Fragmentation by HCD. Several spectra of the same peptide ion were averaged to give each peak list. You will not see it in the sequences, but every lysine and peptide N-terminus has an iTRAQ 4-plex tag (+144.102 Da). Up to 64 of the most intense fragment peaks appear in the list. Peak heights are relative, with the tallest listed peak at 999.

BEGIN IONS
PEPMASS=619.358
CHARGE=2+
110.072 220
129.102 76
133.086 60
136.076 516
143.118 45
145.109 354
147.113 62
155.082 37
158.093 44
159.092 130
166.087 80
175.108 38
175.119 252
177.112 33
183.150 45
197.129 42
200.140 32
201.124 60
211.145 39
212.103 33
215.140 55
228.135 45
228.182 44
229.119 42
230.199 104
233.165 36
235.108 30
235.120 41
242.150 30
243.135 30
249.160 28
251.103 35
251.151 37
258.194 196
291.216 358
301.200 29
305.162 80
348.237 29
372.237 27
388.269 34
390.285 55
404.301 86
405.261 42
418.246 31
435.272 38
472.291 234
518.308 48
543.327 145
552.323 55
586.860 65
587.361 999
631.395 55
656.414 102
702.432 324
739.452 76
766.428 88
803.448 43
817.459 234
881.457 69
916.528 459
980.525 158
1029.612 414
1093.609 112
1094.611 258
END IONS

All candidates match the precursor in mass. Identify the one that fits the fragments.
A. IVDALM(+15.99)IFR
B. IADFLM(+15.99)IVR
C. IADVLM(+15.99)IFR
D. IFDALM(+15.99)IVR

IVDALM(+15.99)IFR (A).

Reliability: firm, 99%
Marked peaks: 587.361 is precursor-CH4SO++ | 916.528 is b7 | 145.109 is whole tag | 702.432 is y6-CH4SO | 175.119 is y1 | 817.459 is y7-CH4SO | 472.291 is b3 | 258.194 is b1 | 980.525 is y8 | 543.327 is b4 | 230.199 is a1 | 656.414 is b5 | 766.428 is y6 | 305.162 is y2-NH3 | 739.452 is b6-CH4SO | 881.457 is y7 | 631.395 is y5-CH4SO | 518.308 is y4-CH4SO | 158.093 is y1-NH3 | 803.448 is b6 | 435.272 is y3 | 418.246 is y3-NH3